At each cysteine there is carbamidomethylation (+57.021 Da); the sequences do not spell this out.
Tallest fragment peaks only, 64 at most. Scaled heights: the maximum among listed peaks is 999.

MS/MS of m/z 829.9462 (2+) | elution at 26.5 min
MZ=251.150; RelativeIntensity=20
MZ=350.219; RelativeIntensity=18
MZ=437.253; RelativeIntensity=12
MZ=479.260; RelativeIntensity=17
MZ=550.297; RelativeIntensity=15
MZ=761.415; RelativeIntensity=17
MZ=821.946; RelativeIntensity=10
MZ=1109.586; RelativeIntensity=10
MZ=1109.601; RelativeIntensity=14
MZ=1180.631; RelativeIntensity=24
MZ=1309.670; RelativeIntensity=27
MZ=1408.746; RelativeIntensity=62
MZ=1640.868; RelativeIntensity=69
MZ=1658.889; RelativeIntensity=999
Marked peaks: 437.253 -> y3 +VYR; 1109.601 -> y9; 1180.631 -> y10 +A; 1309.670 -> y11 +E; 1408.746 -> y12 +V; 761.415 -> y13^2 +L; 251.150 -> b2 +HL; 350.219 -> b3 +V; 479.260 -> b4 +E; 550.297 -> b5 +A; 1658.889 -> parent
Suggested sequence: HLVEATNTEVKVYR
P(correct): 90%
Chemical formula: C73H119N21O23 | Intensity explained: 93% | Bond coverage: 6 of 13 | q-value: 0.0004 | Observed mass: 1657.878 Da

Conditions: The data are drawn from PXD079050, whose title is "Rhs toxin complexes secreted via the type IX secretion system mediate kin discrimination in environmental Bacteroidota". Sampled organism(s): Chryseobacterium nematophagum. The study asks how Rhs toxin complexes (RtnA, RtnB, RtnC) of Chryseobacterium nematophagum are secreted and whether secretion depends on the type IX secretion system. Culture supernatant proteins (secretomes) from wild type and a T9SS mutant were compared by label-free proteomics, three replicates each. Sample conditions: material: culture supernatant (secreted proteins); genotype: wild type; time: overnight culture; extract: TCA precipitation. For digestion, trypsin was used. The experiment used timsTOF HT as its mass spectrometer.